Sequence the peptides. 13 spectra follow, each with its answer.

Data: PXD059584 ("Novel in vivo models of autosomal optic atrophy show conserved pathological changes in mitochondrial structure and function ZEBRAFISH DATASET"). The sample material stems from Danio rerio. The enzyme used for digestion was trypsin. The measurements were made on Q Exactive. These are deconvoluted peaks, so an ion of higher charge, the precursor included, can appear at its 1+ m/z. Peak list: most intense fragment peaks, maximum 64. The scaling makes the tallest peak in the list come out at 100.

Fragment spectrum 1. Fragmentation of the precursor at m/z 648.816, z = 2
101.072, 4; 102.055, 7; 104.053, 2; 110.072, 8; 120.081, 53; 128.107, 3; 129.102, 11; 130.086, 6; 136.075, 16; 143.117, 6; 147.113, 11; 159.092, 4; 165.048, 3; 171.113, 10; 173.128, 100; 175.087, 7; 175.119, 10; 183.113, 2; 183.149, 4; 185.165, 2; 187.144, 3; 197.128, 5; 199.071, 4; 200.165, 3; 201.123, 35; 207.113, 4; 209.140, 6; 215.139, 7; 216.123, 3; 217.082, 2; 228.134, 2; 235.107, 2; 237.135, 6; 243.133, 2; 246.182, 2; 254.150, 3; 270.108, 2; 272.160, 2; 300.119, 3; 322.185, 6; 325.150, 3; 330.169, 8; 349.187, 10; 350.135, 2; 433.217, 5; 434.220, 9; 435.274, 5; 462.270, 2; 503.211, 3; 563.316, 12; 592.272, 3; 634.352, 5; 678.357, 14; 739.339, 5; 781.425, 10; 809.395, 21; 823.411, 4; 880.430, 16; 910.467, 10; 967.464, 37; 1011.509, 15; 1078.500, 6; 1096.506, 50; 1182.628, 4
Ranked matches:
1. SIESAMNELFR - 99%
Mods: none
Elemental formula: C55H89N15O19S
Annotation:
- imm E, 102.06
- imm M, 104.05
- imm F, 120.08
- a2+, 173.13
- y1+, 175.12
- b2-H2O+, 183.11
- internal ES-H2O, 199.07
- b2+, 201.12
- internal IE-CO, 215.14
- internal ES, 217.08
- internal IE, 243.13
- y2+, 322.19
- b3+, 330.17
- y3+, 435.27
- y5+, 678.36
- y6+, 809.40
- y7+, 880.43
- y8+, 967.46
- y9-H2O+, 1078.50
- y9+, 1096.51

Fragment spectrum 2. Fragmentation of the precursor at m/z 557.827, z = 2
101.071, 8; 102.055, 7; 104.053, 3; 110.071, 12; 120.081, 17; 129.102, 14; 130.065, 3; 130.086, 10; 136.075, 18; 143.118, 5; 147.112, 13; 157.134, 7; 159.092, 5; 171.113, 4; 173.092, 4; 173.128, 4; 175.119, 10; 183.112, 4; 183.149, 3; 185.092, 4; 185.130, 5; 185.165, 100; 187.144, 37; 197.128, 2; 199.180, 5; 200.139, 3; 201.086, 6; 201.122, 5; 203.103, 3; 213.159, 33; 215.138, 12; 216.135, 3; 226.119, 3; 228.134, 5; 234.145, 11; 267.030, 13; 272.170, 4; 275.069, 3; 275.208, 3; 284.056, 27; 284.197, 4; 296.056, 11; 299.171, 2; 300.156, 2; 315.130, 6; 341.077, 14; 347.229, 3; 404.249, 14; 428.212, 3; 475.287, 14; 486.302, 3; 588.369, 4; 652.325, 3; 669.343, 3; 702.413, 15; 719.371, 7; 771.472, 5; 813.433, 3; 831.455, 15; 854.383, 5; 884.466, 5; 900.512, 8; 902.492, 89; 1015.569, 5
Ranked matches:
1. VIAENLAGLSK - 99%
Mods: none
Elemental formula: C49H87N13O16
Annotation:
- imm E, 102.06
- y1-H2O+, 129.10
- y1-NH3+, 130.09
- internal GL-CO, 143.12
- y1+, 147.11
- internal IA-CO, 157.13
- internal GL, 171.11
- internal AE-CO, 173.09
- internal LS-CO, 173.13
- internal LS-H2O, 183.11
- internal IA, 185.13
- a2+, 185.17
- internal NL-CO, 200.14
- internal AE, 201.09
- internal LS, 201.12
- b2+, 213.16
- y2-H2O+, 216.14
- internal NL, 228.13
- y2+, 234.15
- b3+, 284.20
- internal NLA, 299.17
- internal AEN, 315.13
- y3+, 347.23
- y4+, 404.25
- internal IAEN, 428.21
- y5+, 475.29
- y6+, 588.37
- y7+, 702.41
- y8+, 831.46
- y9+, 902.49
- y10+, 1015.57

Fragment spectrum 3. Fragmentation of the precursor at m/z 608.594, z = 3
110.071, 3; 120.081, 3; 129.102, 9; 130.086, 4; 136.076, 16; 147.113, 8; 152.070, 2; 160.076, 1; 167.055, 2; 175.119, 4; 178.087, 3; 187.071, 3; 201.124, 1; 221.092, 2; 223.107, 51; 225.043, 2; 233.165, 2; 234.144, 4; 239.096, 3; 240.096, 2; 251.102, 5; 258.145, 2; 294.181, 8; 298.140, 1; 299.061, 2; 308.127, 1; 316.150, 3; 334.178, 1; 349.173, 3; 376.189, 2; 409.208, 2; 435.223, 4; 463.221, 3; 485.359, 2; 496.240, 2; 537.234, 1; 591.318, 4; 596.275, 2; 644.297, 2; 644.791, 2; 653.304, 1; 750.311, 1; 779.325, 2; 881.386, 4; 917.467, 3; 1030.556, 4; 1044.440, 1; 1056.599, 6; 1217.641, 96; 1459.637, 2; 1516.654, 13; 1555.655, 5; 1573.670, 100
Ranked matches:
1. SYGGGDRSYGGGGGGYSNR - 99%
Mods: none
Elemental formula: C74H106N26O29
Annotation:
- imm Y, 136.08
- y1+, 175.12
- internal YG, 221.09
- a2+, 223.11
- b2+, 251.10
- b3+, 308.13
- y3+, 376.19
- y5+, 596.28
- y13++, 644.30
- y6+, 653.30
- y8-NH3+, 750.31
- y10+, 881.39
- y11+, 1044.44
- y15+, 1459.64
- y16+, 1516.65
- y17-H2O+, 1555.66
- y17+, 1573.67

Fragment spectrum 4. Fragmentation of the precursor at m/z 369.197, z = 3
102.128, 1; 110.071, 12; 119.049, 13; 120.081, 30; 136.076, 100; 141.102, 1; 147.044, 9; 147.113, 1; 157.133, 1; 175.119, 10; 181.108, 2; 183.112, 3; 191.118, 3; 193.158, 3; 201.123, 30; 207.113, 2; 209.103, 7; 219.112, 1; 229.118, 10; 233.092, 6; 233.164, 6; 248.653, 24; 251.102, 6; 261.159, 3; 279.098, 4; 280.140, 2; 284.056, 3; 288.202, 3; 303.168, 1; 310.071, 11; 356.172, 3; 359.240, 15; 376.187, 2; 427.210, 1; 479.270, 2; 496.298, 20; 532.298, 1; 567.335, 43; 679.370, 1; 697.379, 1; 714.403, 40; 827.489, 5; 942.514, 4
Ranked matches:
1. YDLFAHALR - 99%
Mods: none
Elemental formula: C52H76N14O13
Annotation:
- imm H, 110.07
- imm F, 120.08
- imm Y, 136.08
- y1+, 175.12
- internal AH-CO, 181.11
- internal FA-CO, 191.12
- internal DL-CO, 201.12
- internal AH, 209.10
- internal FA, 219.11
- internal DL, 229.12
- internal LF-CO, 233.16
- y4++, 248.65
- a2+, 251.10
- internal LF, 261.16
- b2+, 279.10
- internal AHA, 280.14
- y2+, 288.20
- internal FAH, 356.17
- y3+, 359.24
- internal DLF, 376.19
- internal FAHA, 427.21
- y4-NH3+, 479.27
- y4+, 496.30
- y5+, 567.34
- y6-NH3+, 697.38
- y6+, 714.40
- y7+, 827.49
- y8+, 942.51

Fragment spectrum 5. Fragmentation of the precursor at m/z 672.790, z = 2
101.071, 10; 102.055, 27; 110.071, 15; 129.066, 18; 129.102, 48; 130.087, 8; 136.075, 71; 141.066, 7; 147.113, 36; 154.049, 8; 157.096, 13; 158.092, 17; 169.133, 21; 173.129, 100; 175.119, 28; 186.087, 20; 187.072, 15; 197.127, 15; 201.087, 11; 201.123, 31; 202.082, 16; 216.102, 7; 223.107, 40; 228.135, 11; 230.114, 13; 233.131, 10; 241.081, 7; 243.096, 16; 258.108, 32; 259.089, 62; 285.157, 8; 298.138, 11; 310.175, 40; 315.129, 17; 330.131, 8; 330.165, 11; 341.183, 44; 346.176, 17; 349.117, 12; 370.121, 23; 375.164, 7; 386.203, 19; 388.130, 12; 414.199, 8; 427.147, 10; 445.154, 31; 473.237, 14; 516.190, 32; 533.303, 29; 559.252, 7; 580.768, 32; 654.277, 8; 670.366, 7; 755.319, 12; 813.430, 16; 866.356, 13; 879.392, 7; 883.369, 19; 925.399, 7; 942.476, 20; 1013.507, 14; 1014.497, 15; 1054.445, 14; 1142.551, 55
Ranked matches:
1. SNM[+15.9949]IQSDNEYK - 99%
Mods: oxidation on M3
Elemental formula: C54H85N15O23S
Annotation:
- imm Q, 101.07
- imm E, 102.06
- y1-H2O+, 129.10
- y1-NH3+, 130.09
- imm Y, 136.08
- y1+, 147.11
- b2+, 202.08
- y2+, 310.18
- b3+, 349.12
- y6+, 755.32
- y7-NH3+, 866.36

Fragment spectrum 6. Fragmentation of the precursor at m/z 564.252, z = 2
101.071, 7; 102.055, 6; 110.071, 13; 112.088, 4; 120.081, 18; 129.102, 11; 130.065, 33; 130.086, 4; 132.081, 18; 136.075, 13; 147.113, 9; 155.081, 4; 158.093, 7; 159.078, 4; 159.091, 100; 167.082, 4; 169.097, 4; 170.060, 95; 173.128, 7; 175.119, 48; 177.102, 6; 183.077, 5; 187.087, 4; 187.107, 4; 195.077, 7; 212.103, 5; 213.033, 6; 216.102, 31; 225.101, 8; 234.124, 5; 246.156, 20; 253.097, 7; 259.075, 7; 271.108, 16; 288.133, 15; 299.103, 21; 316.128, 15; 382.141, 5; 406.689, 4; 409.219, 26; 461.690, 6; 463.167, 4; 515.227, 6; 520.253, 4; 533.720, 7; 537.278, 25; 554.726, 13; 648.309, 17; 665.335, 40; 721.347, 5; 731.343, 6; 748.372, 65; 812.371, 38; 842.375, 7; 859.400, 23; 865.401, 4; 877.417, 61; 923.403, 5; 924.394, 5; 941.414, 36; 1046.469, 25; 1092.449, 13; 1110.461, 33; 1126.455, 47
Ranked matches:
1. WEM[+15.9949]QQYAR - 99%
Mods: oxidation on M3
Elemental formula: C49H70N14O15S
Annotation:
- imm Q, 101.07
- imm E, 102.06
- imm R-NH3, 112.09
- imm Y, 136.08
- y1-NH3+, 158.09
- imm W, 159.09
- y1+, 175.12
- y2+, 246.16
- a2+, 288.13
- b2+, 316.13
- y6++, 406.69
- y3+, 409.22
- b3+, 463.17
- y4-NH3+, 520.25
- y4+, 537.28
- y5-NH3+, 648.31
- y5+, 665.34
- y6-CH4SO+, 748.37
- y6+, 812.37
- y7-CH4SO+, 877.42
- y7-H2O+, 923.40
- y7-NH3+, 924.39
- y7+, 941.41

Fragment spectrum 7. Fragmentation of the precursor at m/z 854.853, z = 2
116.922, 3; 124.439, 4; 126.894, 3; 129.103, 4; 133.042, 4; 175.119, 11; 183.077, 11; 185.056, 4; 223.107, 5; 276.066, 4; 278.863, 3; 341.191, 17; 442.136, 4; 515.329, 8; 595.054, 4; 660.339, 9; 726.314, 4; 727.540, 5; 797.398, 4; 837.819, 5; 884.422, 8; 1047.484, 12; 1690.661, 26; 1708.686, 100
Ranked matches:
1. EEC[+57.0215]DQYSHQTQQR - 90%
Mods: carbamidomethylation on C3
Elemental formula: C67H101N23O28S
Annotation:
- imm C(cam), 133.04
- y1+, 175.12
- y5+, 660.34
- y6+, 797.40
- y7+, 884.42
- y8+, 1047.48
- precursor+, 1708.69

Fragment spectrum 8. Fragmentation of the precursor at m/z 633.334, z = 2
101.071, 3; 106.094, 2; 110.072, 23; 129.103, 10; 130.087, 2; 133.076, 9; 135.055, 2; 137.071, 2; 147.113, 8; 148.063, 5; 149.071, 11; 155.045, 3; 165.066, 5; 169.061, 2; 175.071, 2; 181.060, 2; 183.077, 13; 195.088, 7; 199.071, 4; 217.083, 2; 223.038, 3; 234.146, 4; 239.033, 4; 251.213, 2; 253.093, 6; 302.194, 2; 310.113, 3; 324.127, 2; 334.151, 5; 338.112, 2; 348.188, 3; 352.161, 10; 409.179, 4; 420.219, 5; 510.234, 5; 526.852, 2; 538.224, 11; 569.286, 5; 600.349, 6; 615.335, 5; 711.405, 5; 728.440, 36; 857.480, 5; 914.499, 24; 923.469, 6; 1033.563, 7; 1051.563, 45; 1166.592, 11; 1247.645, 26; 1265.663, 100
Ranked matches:
1. VDHGEPIGRGTK - 99%
Mods: none
Elemental formula: C53H88N18O18
Annotation:
- imm H, 110.07
- y1-H2O+, 129.10
- y1-NH3+, 130.09
- y1+, 147.11
- internal HG, 195.09
- internal DH, 253.09
- internal DHG, 310.11
- internal HGE, 324.13
- b3-H2O+, 334.15
- b3+, 352.16
- b4+, 409.18
- b5+, 538.22
- y7+, 728.44
- y8+, 857.48
- y9+, 914.50
- y10+, 1051.56
- y11+, 1166.59
- precursor+, 1265.66

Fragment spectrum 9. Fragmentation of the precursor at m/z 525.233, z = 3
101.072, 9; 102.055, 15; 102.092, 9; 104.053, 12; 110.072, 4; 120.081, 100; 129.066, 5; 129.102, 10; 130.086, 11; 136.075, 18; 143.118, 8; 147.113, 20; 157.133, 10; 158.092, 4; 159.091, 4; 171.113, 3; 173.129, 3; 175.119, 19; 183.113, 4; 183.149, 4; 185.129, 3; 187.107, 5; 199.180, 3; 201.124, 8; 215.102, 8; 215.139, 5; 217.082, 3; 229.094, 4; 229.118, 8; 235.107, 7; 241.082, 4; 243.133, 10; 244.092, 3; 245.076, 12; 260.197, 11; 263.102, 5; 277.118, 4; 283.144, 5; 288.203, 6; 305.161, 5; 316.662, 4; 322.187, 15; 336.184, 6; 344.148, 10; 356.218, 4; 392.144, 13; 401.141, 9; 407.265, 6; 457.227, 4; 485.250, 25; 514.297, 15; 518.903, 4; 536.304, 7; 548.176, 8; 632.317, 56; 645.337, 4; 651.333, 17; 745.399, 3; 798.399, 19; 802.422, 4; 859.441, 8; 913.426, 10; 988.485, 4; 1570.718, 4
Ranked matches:
1. NNDGM[+15.9949]LDFDEFLK - 99%
Mods: oxidation on M5
Elemental formula: C68H100N16O25S
Annotation:
- imm E, 102.06
- imm M, 104.05
- imm F, 120.08
- y1-H2O+, 129.10
- y1-NH3+, 130.09
- y1+, 147.11
- b2+, 229.09
- y2+, 260.20
- internal FDE, 392.14
- b4+, 401.14
- y3+, 407.27
- y4+, 536.30
- b5+, 548.18
- y5+, 651.33
- y6+, 798.40
- y7+, 913.43

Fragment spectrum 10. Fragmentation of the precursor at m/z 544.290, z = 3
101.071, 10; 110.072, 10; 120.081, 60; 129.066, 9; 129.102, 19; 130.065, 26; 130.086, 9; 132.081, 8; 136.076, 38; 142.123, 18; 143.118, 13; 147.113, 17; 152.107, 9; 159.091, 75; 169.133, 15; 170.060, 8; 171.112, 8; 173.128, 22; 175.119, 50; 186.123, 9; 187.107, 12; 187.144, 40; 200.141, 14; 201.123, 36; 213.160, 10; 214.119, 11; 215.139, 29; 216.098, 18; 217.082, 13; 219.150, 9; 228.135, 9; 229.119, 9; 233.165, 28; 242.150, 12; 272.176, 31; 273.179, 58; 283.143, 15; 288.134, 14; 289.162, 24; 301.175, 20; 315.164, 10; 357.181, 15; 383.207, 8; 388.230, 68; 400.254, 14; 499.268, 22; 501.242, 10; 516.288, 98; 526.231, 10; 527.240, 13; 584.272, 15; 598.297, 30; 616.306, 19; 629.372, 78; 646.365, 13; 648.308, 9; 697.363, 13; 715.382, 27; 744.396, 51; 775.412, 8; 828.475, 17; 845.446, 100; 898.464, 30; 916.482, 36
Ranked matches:
1. LTWTNVATDLQVNR - 99%
Mods: none
Elemental formula: C71H115N21O23
Annotation:
- imm Q, 101.07
- internal VA-CO, 143.12
- imm W, 159.09
- internal VA, 171.11
- y1+, 175.12
- internal NV-CO, 186.12
- a2+, 187.14
- internal QV-CO, 200.14
- internal DL-CO, 201.12
- internal NV, 214.12
- b2+, 215.14
- internal TN, 216.10
- internal TD, 217.08
- internal QV, 228.14
- internal DL, 229.12
- internal LQ, 242.15
- internal TW, 288.13
- y2+, 289.16
- internal TNV, 315.16
- b3-H2O+, 383.21
- y3+, 388.23
- internal WTNV, 501.24
- y4+, 516.29
- b5-H2O+, 598.30
- b5+, 616.31
- y5+, 629.37
- b6-H2O+, 697.36
- b6+, 715.38
- y6+, 744.40
- y7+, 845.45
- y8-H2O+, 898.46
- y8+, 916.48

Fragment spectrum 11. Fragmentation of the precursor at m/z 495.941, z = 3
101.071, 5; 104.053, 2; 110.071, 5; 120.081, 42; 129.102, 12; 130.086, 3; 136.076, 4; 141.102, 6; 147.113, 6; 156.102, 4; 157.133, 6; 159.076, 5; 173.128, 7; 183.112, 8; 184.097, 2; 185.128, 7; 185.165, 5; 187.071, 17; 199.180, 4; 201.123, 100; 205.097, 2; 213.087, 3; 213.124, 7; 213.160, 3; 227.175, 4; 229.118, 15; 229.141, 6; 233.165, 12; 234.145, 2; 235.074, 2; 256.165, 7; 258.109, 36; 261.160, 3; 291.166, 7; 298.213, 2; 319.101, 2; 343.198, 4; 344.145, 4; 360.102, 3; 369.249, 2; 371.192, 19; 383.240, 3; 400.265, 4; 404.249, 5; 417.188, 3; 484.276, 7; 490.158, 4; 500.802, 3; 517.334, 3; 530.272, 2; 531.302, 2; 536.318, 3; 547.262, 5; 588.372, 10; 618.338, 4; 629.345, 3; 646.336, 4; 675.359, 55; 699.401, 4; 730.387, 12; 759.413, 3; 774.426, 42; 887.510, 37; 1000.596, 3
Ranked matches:
1. DLDAAILVGSMPRK - 99%
Mods: none
Elemental formula: C64H112N18O20S
Annotation:
- imm M, 104.05
- y1-H2O+, 129.10
- y1-NH3+, 130.09
- y1+, 147.11
- internal AI-CO, 157.13
- internal DA-CO, 159.08
- internal AI, 185.13
- internal LV-CO, 185.17
- internal DA, 187.07
- internal IL-CO, 199.18
- a2+, 201.12
- internal LV, 213.16
- internal IL, 227.18
- b2+, 229.12
- internal AAI, 256.17
- internal DAA, 258.11
- internal AIL, 298.21
- b3+, 344.15
- internal AAIL, 369.25
- internal LDAA, 371.19
- y3-NH3+, 383.24
- y3+, 400.27
- y9++, 500.80
- y4+, 531.30
- y10++, 536.32
- y5+, 618.34
- y6+, 675.36
- y7+, 774.43
- y8+, 887.51
- y9+, 1000.60

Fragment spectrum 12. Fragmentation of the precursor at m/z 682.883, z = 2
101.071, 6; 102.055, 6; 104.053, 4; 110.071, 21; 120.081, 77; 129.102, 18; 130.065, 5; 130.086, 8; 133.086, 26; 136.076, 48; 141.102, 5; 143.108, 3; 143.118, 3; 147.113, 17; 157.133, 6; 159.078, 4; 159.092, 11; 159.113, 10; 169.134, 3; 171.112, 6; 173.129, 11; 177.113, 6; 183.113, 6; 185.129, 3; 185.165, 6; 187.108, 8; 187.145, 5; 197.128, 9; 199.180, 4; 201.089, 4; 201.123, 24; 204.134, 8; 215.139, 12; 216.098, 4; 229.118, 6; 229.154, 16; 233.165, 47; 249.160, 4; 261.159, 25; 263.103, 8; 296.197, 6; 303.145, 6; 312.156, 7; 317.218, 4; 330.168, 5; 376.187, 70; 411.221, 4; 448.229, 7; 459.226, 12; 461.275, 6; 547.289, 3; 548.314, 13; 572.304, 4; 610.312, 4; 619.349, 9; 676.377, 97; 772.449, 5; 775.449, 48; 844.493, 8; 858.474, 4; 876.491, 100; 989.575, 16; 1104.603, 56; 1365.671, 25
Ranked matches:
1. LFDITVGAYRPL - 99%
Mods: none
Elemental formula: C65H101N15O17
Annotation:
- imm F, 120.08
- imm Y, 136.08
- internal TV-CO, 173.13
- internal TV-H2O, 183.11
- internal IT-CO, 187.15
- internal IT-H2O, 197.13
- internal TV, 201.12
- internal IT, 215.14
- internal DI, 229.12
- y2+, 229.15
- a2+, 233.17
- b2+, 261.16
- internal FD, 263.10
- internal DIT-H2O, 312.16
- internal DIT, 330.17
- b3+, 376.19
- internal GAYR, 448.23
- y4+, 548.31
- b5-H2O+, 572.30
- y5+, 619.35
- y6+, 676.38
- y7+, 775.45
- y8-H2O+, 858.47
- y8+, 876.49
- y9+, 989.58
- y10+, 1104.60

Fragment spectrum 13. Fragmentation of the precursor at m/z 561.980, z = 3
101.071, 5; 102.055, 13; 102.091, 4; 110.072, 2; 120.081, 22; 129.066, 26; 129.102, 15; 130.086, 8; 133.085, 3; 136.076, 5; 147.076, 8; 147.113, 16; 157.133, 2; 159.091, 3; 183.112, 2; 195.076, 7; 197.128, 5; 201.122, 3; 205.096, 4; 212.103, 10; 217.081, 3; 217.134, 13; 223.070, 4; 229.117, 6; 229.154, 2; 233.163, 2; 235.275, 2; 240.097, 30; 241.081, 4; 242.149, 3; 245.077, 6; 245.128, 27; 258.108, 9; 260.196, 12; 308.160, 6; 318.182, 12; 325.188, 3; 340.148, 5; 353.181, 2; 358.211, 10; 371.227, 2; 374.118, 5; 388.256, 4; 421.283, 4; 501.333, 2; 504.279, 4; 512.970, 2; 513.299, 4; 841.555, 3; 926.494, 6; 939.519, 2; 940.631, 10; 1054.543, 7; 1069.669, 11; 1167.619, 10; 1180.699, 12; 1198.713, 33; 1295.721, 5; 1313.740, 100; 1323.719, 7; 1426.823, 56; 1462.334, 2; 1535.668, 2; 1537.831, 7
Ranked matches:
1. EQIDEEVARLLQLK - 99%
Mods: none
Elemental formula: C73H126N20O25
Annotation:
- imm Q, 101.07
- a1+, 102.06
- y1-H2O+, 129.10
- y1-NH3+, 130.09
- y1+, 147.11
- internal ID-CO, 201.12
- internal DE-CO, 217.08
- internal ID, 229.12
- b2-H2O+, 240.10
- b2-NH3+, 241.08
- internal QI, 242.15
- internal DE, 245.08
- b2+, 258.11
- y2+, 260.20
- b3-H2O+, 353.18
- y3-NH3+, 371.23
- internal DEE, 374.12
- y3+, 388.26
- y7++, 421.28
- y4+, 501.33
- y7+, 841.56
- y8+, 940.63
- y9+, 1069.67
- y10-H2O+, 1180.70
- y10+, 1198.71
- y11-H2O+, 1295.72
- y11+, 1313.74
- y12+, 1426.82
- b13+, 1537.83